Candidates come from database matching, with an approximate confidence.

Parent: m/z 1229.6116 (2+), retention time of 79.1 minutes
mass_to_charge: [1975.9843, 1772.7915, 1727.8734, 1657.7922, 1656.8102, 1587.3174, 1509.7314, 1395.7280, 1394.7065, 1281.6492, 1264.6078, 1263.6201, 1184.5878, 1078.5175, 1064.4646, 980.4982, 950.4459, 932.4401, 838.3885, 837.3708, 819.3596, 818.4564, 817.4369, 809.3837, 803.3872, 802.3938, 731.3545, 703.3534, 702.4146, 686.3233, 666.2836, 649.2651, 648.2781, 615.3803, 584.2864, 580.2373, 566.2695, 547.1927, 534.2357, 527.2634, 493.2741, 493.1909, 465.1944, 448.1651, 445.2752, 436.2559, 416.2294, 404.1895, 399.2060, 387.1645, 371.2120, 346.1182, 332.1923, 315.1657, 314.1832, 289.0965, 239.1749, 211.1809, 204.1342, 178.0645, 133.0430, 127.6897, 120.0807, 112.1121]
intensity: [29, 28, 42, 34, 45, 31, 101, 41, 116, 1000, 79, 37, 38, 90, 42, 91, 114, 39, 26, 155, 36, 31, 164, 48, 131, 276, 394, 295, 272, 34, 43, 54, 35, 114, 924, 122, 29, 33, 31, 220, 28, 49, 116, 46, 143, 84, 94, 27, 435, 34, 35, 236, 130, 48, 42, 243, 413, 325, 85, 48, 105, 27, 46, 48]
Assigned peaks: y2 +GK at 204.13 | y3 +Q at 332.19 | y4 +L at 445.28 | y6 +GL at 615.38 | y7 +S at 702.41 | y8 +D at 817.44 | y9 +Y at 980.50 | y11 +GF at 1184.59 | y12 +P at 1281.65 | y15 +FDI at 1656.81 | y16 +A at 1727.87 | b2 +(+26.02)-VL at 239.17 | b3 +C(+57.02) at 399.21 | b4 +Q at 527.26 | b5 +G at 584.29 | b6 +F at 731.35 | b7 +A at 802.39 | y3-H2O at 314.18 | y3-NH3 at 315.17 | y12-H2O at 1263.62 | y12-NH3 at 1264.61 | b5-H2O at 566.27 | b8-NH3 at 932.44 | a2 at 211.18 | a3 at 371.21 | a6 at 703.35 | internal-C(+57.02)Q at 289.10 | internal-C(+57.02)QG at 346.12 | internal-QGFA at 404.19 | internal-PGFYD at 580.24 | F immonium at 120.08 | C(cam) immonium at 133.04
Leading candidate: (+26.02)-VLC(+57.02)QGFAFDIPGFYDSGLLQGK (0.90)
Mass error: +1.9 ppm
Matched intensity: 78%
Bond coverage: 15 of 21
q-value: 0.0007
Protein's organism: Homo sapiens
Observed mass: 2457.209 Da

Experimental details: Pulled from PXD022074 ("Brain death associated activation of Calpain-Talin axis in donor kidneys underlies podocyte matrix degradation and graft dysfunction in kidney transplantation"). Sampled organism(s): Homo sapiens. The sample: run type: fraction series; material: kidney cortex biopsy, pooled; fraction: gel slice 19. The digesting enzyme was trypsin. Recorded on Q Exactive HF.